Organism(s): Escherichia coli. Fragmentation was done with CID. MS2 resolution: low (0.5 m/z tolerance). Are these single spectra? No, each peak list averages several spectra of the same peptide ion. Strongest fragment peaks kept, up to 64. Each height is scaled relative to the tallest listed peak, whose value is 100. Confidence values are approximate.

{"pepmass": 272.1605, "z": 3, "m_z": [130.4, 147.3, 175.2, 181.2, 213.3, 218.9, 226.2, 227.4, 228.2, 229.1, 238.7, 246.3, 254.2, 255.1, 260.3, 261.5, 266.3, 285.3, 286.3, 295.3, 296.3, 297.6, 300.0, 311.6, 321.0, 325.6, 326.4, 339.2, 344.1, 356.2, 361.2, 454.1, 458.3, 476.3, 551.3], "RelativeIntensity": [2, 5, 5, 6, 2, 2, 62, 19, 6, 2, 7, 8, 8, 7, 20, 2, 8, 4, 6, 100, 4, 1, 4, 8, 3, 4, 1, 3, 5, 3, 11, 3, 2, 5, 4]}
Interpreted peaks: 147.3 = y1 | 226.2 = b2 | 238.7 = y4^2+ | 246.3 = y2 | 285.3 = b5^2+ | 295.3 = y5^2+ | 339.2 = b3 | 361.2 = y3 | 476.3 = y4
Likeliest peptide: KPLDDVK
How sure: high, 99%
Elemental formula: C36H63N9O12
Share of listed intensity explained: 60%
Bonds covered: 5 of 6
Source protein: Dipeptide-binding protein (dppA, P23847)